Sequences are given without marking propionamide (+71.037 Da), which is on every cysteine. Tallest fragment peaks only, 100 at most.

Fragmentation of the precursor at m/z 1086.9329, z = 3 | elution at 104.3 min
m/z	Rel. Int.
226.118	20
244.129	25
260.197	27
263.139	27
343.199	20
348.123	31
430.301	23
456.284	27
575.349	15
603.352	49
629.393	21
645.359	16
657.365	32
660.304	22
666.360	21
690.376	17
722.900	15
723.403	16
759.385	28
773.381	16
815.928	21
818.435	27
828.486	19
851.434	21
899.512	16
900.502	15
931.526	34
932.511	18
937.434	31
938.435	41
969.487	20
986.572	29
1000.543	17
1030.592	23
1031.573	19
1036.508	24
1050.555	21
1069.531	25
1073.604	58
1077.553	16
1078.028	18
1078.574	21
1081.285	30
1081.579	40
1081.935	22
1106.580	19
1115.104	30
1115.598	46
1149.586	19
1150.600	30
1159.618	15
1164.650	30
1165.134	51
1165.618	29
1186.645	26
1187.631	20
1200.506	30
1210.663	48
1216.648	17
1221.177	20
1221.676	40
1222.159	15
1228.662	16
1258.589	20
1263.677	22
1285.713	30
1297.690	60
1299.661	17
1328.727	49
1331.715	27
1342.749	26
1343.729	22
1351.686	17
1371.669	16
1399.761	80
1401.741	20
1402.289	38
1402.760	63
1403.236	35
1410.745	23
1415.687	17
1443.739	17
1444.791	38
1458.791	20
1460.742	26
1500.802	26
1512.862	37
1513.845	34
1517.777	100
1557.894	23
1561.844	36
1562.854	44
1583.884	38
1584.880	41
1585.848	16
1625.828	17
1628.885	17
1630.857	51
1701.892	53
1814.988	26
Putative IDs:
* KDVLFSQLVETALLALGYSHSSAAQAQGIIK [confident]
Mods: none
Chemical formula: C147H240N38O45
Explained intensity: 47%
Cleavages seen: 24 of 30
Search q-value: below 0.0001
From protein: DNA-binding protein SATB2 (SATB2, Q9UPW6)
Residues: 89-119
Organism: Homo sapiens
Precursor neutral mass: 3257.777 Da
Residues whose order the peaks leave open: K1-D2, T11-A12, S22-A23, A24-Q25, A26-Q27, I30-K31
Fragment ions: 226.118 = b2-H2O+; 244.129 = b2+; 260.197 = y2+; 343.199 = b3+; 430.301 = y4+; 456.284 = b4+; 603.352 = b5+; 629.393 = y6+; 657.365 = b12-H2O++; 666.360 = b12++; 690.376 = b6+; 722.900 = b13++; 723.403 = b13++ isotope; 759.385 = y15++; 815.928 = y16++; 818.435 = b7+; 828.486 = y8+; 851.434 = y17++; 931.526 = b8+; 986.572 = y10+; 1030.592 = b9+; 1050.555 = y21++; 1073.604 = y11+; 1106.580 = y22-NH3++; 1115.104 = y22++; 1115.598 = y22++ isotope; 1159.618 = b10+; 1164.650 = y23++; 1210.663 = y12+; 1221.177 = y24++; 1221.676 = y24++ isotope; 1297.690 = y13+; 1328.727 = y26++; 1331.715 = b12+; 1443.739 = b28++; 1444.791 = b13+; 1458.791 = y28++; 1460.742 = y14+; 1517.777 = y15+; 1557.894 = b14+; 1630.857 = y16+; 1701.892 = y17+; 1814.988 = y18+

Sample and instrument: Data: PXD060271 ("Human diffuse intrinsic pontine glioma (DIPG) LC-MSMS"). The sample analysed here came from Homo sapiens. The proteins underwent trypsin digestion. Instrument: Q Exactive HF; fragmentation: HCD.